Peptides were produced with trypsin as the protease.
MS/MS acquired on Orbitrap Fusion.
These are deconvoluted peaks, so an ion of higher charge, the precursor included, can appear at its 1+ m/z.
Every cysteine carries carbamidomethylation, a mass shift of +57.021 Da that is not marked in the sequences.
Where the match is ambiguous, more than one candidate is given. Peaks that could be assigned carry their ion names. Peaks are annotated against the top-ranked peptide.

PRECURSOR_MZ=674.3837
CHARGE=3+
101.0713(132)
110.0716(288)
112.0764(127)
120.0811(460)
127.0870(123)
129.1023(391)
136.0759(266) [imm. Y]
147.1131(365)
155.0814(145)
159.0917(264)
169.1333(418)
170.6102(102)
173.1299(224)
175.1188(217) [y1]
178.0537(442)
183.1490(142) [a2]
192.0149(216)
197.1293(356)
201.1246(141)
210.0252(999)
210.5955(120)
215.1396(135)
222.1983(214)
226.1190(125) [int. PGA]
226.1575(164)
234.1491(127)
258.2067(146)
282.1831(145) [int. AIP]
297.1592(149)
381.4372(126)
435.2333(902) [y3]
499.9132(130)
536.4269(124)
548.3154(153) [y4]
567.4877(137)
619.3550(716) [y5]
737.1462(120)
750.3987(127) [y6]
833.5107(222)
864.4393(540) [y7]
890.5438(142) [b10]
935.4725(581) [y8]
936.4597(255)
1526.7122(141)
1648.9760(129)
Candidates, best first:
* LPVKPGAAVGPVANMAIPYR | 90%
Formula: C93H153N25O23S
Calculated monoisotopic mass: 2020.1292 Da
Precursor error: +0.0 ppm
Order not fixed by the main ion series: L1-G10, P11-V12, P18-Y19